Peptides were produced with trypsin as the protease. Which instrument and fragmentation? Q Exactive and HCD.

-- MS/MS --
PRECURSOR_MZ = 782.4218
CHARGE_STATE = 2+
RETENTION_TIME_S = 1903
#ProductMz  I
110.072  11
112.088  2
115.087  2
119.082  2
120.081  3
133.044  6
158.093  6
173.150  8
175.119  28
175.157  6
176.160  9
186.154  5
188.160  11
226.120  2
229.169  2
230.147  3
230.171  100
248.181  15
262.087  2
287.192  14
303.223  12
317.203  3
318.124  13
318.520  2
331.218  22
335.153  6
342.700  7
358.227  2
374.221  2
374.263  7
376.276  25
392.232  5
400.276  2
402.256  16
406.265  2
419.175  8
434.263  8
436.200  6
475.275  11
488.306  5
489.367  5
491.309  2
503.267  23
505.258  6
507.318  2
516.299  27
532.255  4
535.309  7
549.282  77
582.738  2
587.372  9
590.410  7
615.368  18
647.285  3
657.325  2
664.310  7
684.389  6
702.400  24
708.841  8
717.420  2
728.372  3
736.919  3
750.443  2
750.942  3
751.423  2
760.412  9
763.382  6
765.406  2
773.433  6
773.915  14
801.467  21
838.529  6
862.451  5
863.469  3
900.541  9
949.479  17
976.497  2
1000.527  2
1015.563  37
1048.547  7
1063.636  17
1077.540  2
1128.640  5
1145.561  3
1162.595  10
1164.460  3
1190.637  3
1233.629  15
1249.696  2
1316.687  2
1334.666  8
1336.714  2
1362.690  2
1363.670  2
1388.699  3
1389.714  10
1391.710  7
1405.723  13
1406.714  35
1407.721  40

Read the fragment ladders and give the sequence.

The neutral mass of the precursor (m/z 782.4218, 2+) is 1562.829 Da.

y ions in order from the C-terminus, measured from water plus a proton (19.018):
y1 175.119: +156.101 = R
y2 335.153: +160.034 = C(+57.02)
y3 436.200: +101.047 = T
y4 549.282: +113.082 = L/I
y5 664.310: +115.028 = D
y6 763.382: +99.072 = V
y7 862.451: +99.069 = V
y8 949.479: +87.028 = S
y9 1048.547: +99.068 = V
y10 1162.595: +114.048 = N
y11 1233.629: +71.034 = A
Delta (MH+ - last y): 330.21 = T with the terminal +229.16

b ions in order from the N-terminus, measured from a proton (1.007):
b1 331.218: +330.211 = T with the terminal +229.16
b2 402.256: +71.038 = A
b3 516.299: +114.043 = N
b4 615.368: +99.069 = V
b5 702.400: +87.032 = S
b6 801.467: +99.067 = V
b7 900.541: +99.074 = V
b8 1015.563: +115.022 = D
b9 1128.640: +113.077 = L/I
b11 1389.714: +261.074 = a gap that fits C(+57.02) + T, or M(+15.99) + N (order open)
Last b ion to MH+ minus water: 156.11 = R

The spectrum matches [TMT6plex]-TANVSVVDLTC[Carbamidomethyl]R, whose calculated mass is 1562.829 Da. These steps cannot tell L from I.

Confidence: 99%
Peaks accounted for:
230.17: cleaved tag
549.28: y4
1015.56: b8
175.12: y1
516.30: b3
702.40: b5
331.22: b1
801.47: b6
615.37: b4
949.48: y8
402.26: b2
1233.63: y11
773.92: p-NH3++
318.12: y2-NH3
303.22: a1
1389.71: b11
1162.60: y10
900.54: b7
587.37: a4
419.18: y3-NH3
664.31: y5
1048.55: y9
374.26: a2
763.38: y6
684.39: b5-H2O
436.20: y3
158.09: y1-NH3
133.04: immonium C(cam)
335.15: y2
1128.64: b9
488.31: a3
862.45: y7
532.26: y4-NH3
647.29: y5-NH3
1145.56: y10-NH3
112.09: immonium R-NH3
262.09: internal-TC[Carbamidomethyl]